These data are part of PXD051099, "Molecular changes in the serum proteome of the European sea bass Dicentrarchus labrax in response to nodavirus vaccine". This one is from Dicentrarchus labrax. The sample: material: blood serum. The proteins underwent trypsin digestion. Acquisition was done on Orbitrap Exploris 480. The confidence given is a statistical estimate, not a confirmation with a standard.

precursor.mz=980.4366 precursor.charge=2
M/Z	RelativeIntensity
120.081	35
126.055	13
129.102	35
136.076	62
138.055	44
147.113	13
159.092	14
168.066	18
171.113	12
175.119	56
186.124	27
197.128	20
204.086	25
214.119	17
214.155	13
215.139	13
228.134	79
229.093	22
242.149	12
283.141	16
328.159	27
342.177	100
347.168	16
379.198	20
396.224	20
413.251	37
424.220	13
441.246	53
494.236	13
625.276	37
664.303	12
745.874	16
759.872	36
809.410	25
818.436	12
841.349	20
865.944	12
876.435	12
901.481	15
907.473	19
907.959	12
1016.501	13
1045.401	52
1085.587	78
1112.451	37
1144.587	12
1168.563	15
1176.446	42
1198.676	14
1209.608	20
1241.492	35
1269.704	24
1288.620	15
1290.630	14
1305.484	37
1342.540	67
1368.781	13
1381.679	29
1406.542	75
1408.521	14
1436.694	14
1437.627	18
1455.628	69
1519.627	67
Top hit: LNNVLTEMGM(+15.99)TDMFGDR
Reliability: firm, 98%
Runners-up: none
Mods: oxidation on M10 | Chemical formula: C80H130N22O29S3 | Calculated monoisotopic mass: 1958.8536 Da | Explained intensity: 52% | Bonds covered: 12 of 16 | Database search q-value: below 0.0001 | Protein match: Thyroxine-binding globulin (LOC127375470, A0A8P4KNY5) | Neutral mass: 1958.859 Da
Matched peaks: immonium F 120.081, y1 175.119, b2 228.134, internal-NNV 328.159, b3 342.177, y3 347.168, a4 413.251, b4-NH3 424.220, b4 441.246, y4 494.236, y5 625.276, y7 841.349, y9 1045.401, y10-CH4SO 1112.451, y10 1176.446, y11-CH4SO 1241.492, y11 1305.484, y12-CH4SO 1342.540, y12 1406.542, y13-CH4SO 1455.628, y13 1519.627